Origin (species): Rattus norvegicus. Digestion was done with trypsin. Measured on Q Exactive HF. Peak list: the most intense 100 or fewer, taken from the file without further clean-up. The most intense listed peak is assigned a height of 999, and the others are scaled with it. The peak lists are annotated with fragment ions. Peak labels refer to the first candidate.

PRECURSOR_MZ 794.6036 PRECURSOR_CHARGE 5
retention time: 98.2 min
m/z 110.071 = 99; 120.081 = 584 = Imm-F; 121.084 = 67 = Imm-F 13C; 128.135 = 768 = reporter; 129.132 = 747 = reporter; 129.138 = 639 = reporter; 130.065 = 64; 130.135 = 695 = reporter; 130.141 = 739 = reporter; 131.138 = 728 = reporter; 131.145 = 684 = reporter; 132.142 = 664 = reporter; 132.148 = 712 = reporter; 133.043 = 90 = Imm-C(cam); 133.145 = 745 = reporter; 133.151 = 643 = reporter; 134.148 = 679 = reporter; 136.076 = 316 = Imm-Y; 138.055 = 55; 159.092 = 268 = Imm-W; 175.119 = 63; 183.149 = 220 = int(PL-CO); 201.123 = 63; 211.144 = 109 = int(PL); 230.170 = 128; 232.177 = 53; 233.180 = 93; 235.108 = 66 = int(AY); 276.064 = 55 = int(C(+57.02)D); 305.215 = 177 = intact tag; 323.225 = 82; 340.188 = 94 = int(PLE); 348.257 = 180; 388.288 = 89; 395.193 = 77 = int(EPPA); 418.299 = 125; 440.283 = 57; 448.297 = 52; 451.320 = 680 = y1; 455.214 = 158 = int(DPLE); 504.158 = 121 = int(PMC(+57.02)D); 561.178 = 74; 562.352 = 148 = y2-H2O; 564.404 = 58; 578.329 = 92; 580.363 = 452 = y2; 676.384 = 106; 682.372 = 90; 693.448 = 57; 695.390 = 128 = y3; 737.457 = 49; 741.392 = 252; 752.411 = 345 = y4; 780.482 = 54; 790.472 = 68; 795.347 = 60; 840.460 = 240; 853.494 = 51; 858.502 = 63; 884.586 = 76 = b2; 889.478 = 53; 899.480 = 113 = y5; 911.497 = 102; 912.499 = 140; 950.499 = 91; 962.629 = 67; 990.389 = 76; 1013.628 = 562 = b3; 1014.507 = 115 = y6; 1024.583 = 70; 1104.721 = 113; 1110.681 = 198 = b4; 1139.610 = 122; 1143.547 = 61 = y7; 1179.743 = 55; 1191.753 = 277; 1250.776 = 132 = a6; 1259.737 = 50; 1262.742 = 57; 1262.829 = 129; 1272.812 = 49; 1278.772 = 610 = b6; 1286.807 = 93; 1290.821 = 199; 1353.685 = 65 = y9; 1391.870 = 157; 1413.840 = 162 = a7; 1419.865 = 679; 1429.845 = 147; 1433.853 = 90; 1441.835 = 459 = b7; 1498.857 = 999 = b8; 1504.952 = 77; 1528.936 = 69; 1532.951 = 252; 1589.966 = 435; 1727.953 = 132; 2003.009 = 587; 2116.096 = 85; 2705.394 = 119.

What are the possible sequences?
(+304.21)-FK(+304.21)EPPAYGPMC(+57.02)DILWSDPLEDFGN(+0.98)EK(+304.21) [near certain, 99%]

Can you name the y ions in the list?
y1, y2, y3, y4, y5, y6, y7 and y9.

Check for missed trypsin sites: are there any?
Missed sites: 1, after K2.

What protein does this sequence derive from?
Protein phosphatase 3 catalytic subunit alpha (Ppp3ca, P63329), residues 218 to 243.

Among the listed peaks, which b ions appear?
b2, b3, b4, b6, b7 and b8.